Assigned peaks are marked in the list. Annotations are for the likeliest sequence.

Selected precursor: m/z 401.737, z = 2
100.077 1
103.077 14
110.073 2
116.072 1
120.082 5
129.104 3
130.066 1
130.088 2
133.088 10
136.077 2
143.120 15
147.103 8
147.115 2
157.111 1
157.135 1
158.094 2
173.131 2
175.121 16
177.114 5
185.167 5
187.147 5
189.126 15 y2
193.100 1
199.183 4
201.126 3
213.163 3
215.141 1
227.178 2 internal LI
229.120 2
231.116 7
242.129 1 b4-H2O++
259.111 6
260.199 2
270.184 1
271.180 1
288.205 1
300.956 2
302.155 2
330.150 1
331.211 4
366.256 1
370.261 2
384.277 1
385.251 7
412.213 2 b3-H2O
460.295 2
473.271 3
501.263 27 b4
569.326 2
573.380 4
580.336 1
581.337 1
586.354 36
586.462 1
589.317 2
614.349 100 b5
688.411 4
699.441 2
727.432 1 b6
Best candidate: RWSALIG, probability 0.50; alternatively anything else, probability 0.50
Measured neutral mass: 801.459 Da

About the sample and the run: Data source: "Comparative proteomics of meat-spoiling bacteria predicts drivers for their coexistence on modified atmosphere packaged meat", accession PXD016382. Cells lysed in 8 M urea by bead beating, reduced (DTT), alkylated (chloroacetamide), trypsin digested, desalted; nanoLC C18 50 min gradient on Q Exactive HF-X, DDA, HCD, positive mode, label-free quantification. Sample details: material: bacterial cells; medium: meat simulation medium; time: exponential growth phase. Enzyme: trypsin. The instrument in this experiment was Q Exactive HF-X; ions were fragmented by HCD.